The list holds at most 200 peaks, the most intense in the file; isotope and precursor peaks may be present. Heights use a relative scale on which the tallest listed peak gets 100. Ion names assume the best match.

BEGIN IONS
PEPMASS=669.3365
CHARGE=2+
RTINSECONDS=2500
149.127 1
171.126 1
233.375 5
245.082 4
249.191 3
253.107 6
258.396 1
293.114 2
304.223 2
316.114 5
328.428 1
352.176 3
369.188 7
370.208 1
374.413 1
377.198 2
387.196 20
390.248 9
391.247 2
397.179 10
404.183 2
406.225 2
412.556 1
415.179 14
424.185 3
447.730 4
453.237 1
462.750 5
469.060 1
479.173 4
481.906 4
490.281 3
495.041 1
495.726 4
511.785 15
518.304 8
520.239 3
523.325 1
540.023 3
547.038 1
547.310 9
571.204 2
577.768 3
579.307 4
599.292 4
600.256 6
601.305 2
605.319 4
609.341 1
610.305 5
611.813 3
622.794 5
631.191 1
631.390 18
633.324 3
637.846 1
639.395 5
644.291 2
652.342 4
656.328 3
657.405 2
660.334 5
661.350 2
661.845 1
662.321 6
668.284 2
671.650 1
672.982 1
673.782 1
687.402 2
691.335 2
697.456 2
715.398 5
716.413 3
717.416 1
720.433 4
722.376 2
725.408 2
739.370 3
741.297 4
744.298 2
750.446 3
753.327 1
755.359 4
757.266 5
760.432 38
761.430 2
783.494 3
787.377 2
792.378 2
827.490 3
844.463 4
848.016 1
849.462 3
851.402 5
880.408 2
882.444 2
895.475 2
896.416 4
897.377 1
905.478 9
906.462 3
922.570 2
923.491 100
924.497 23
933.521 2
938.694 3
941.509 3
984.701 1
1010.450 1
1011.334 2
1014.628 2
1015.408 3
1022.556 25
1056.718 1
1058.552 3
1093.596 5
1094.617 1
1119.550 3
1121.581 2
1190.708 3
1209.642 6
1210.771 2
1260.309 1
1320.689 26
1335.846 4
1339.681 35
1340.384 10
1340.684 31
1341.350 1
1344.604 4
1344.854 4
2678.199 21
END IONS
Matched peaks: 390.25 [y3], 518.30 [y4], 631.39 [y5], 760.43 [y6], 923.49 [y7], 1022.56 [y8], 511.79 [y8(2+)], 1093.60 [y9], 547.31 [y9(2+)], 316.11 [b3], 415.18 [b4], 905.48 [y7-H2O], 906.46 [y7-NH3], 453.24 [y7-H2O(2+)], 397.18 [b4-H2O], 660.33 [parent-H2O(2+)], 293.11 [YE internal], 761.43 [y6+i], 924.50 [y7+i]
Candidate: EDAVYELQSKR
Est. probability: 99%
Calculated monoisotopic mass: 1336.6623 Da | Mass error: -2.9 ppm | Matched intensity: 41% | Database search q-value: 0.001 | From protein: Envoplakin (EVPL, Q92817) | Location: 1348-1358 | Organism: Homo sapiens | Neutral mass: 1336.658 Da | Peptide ends: one end was not made by the enzyme

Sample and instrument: The sample was obtained from Homo sapiens. For digestion, trypsin was used. The experiment used timsTOF Pro 2 as its mass spectrometer.